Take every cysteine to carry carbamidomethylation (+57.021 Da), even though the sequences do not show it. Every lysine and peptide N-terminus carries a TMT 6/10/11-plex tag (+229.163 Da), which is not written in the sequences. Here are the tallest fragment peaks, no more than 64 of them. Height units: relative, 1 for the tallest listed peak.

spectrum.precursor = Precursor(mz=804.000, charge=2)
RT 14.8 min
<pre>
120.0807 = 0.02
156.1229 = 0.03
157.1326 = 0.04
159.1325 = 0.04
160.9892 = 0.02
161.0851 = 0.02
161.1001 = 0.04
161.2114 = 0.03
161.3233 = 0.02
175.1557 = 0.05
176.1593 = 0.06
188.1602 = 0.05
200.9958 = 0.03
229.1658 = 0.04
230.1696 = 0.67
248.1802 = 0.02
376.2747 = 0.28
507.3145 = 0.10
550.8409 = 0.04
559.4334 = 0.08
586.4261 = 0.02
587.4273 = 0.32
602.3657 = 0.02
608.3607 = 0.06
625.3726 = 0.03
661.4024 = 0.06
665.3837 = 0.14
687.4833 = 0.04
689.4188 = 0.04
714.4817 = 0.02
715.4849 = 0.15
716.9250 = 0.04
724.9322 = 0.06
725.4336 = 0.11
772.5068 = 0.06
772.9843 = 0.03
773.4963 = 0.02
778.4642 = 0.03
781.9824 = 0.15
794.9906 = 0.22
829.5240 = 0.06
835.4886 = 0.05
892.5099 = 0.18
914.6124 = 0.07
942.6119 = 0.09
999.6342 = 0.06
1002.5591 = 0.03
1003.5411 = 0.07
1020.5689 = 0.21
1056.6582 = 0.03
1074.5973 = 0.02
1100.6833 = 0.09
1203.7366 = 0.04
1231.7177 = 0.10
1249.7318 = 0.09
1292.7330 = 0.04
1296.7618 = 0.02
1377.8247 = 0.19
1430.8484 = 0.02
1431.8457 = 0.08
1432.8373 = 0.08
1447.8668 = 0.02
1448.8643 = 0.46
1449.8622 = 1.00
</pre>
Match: KQGGLGTMK, 99%
PTMs: only the fixed ones
Calculated monoisotopic mass: 1605.9845 Da
Explained intensity: 50%
Backbone bonds with an ion: 8 of 8
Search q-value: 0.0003
Source protein: Peroxiredoxin-1 (PRDX1, P0CB50)
Position in protein: 93-101
Taxon: Gallus gallus
Explained peaks: cleaved tag (230.1696), b(1) (587.4273), y(1) (376.2747), precursor-H2O++ (794.9906), y(8) (1020.5689), y(7) (892.5099), b(2) (715.4849), y(4) (665.3837), b(8) (1231.7177), y(2) (507.3145), b(7) (1100.6833), b(5) (942.6119), a(1) (559.4334), y(8)-NH3 (1003.5411), a(5) (914.6124), b(3) (772.5068), b(6) (999.6342), y(3) (608.3607), b(4) (829.5240), y(6) (835.4886), b(7)++ (550.8409), a(2) (687.4833), y(5) (778.4642), y(8)-H2O (1002.5591)

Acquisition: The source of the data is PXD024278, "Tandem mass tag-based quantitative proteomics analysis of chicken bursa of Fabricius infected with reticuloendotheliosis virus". In terms of species, the sample is from Gallus gallus. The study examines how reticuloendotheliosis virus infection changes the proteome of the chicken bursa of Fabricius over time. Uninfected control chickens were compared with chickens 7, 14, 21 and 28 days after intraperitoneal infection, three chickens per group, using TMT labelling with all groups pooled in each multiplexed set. The sample: strain: specific-pathogen-free chicken; material: bursa of Fabricius; fraction: 5. Digest: trypsin. For these measurements the instrument was Q Exactive Plus and fragmentation was done by HCD.